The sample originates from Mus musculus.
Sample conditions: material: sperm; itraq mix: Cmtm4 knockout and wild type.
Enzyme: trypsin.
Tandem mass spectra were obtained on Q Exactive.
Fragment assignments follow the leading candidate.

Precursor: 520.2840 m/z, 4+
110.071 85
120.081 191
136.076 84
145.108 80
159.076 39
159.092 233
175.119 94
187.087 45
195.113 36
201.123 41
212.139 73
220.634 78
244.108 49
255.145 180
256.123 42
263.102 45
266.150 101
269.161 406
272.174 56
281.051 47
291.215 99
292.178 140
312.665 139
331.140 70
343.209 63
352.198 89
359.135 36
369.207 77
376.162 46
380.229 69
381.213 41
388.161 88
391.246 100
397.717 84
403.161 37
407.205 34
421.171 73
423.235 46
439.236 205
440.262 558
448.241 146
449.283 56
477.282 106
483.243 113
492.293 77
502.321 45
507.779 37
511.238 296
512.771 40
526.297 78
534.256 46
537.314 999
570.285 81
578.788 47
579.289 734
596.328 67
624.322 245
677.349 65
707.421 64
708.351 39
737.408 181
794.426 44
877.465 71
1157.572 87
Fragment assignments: 175.119 [y1]; 272.174 [y2]; 343.209 [y3]; 440.262 [y4]; 220.634 [y4(2+)]; 537.314 [y5]; 269.161 [y5(2+)]; 707.421 [y7]; 511.238 [b3]; 256.123 [b3(2+)]; 624.322 [b4]; 312.665 [b4(2+)]; 737.408 [b5]; 369.207 [b5(2+)]; 794.426 [b6]; 397.717 [b6(2+)]; 448.241 [b7(2+)]; 1157.572 [b9]; 579.289 [b9(2+)]; 255.145 [y2-NH3]; 423.235 [y4-NH3]; 877.465 [b7-H2O]; 439.236 [b7-H2O(2+)]; 512.771 [b8-H2O(2+)]; 570.285 [b9-H2O(2+)]; 677.349 [b11-H2O(2+)]; 483.243 [a3]; 596.328 [a4]; 159.076 [internal GT]; 195.113 [internal PP]; 263.102 [internal FD]; 266.150 [internal PPA]; 421.171 [internal GTFD]; 110.071 [imm H]; 120.081 [imm F]; 145.108 [whole tag]
Possible sequences:
#1 [+144.1021]-DNHLLGTFDLTGIPPAPR [0.99]
Mods: an iTRAQ 4-plex tag on the N-terminus
Calculated mass: 2077.1078 Da
Mass error: -0.4 ppm
Intensity explained: 75%
Bond coverage: 12 of 17
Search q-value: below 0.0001
Observed mass: 2077.107 Da